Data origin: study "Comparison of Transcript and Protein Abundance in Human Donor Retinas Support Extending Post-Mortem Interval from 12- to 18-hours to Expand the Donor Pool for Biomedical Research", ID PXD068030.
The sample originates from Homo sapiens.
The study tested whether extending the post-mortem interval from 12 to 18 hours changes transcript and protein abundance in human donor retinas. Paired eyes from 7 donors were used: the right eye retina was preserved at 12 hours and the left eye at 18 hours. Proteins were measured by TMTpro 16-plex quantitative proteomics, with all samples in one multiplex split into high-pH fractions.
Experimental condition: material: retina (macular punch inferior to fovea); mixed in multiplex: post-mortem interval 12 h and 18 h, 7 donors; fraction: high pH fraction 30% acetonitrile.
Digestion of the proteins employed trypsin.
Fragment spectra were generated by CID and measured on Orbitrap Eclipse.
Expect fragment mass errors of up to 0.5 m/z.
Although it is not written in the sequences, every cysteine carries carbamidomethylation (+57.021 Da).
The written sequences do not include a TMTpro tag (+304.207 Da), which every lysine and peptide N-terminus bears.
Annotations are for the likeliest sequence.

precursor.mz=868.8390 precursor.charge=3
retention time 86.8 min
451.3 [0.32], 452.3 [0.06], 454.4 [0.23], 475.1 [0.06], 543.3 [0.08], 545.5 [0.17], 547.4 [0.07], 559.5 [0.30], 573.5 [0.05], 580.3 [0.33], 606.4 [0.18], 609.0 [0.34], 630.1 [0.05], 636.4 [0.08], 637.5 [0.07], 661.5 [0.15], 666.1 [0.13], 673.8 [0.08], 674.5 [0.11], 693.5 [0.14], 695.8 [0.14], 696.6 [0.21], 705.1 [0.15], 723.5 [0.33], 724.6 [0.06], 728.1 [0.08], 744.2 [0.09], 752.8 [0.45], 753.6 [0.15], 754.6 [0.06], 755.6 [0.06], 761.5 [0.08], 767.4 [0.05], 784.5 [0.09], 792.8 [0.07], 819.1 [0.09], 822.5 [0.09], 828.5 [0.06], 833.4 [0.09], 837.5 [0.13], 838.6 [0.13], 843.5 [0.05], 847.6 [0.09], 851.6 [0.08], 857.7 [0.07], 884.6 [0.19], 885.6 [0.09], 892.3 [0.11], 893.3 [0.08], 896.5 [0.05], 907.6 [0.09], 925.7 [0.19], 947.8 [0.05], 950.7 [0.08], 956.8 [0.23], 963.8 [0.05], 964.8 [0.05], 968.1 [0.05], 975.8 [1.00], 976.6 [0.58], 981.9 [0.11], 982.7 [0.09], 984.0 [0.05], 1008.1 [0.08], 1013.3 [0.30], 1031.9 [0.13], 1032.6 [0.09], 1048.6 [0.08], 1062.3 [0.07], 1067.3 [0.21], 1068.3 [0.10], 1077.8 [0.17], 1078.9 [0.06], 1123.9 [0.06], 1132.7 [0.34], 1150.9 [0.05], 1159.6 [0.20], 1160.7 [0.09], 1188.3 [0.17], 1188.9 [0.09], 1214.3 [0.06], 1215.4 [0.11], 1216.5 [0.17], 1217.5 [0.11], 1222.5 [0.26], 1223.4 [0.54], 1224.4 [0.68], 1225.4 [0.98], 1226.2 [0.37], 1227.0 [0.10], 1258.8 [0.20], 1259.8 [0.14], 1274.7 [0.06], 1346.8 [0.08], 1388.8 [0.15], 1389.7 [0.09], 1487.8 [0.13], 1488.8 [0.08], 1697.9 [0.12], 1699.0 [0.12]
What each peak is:
y5 543.3
y7 +LV 755.6
y8 +E 884.6
y10 +CD 1159.6
y10++ 580.3
y11 +D 1274.7
y12 +N 1388.8
y13 +V 1487.8
y15 +PI 1697.9
b3 +GKL 907.6
b5++ +PI 559.5
b6++ +V 609.0
b7++ +N 666.1
b8++ +D 723.5
b11++ +CDE 925.7
b13++ +LV 1031.9
b14++ +A 1067.3
b15++ +I 1123.9
b3++ or y4-H2O 454.4
y8 isotope 885.6
y10 isotope 1160.7
y12 isotope 1389.7
y13 isotope 1488.8
y15 isotope 1699.0
What it could be:
* GKLPIVNDCDELVAIIAR 99%
Molecular formula: C103[13C]14H200N26[15N]4O33S
Calculated mass: 2603.4966 Da
Backbone bonds with an ion: 10 of 17
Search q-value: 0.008
Organism: Homo sapiens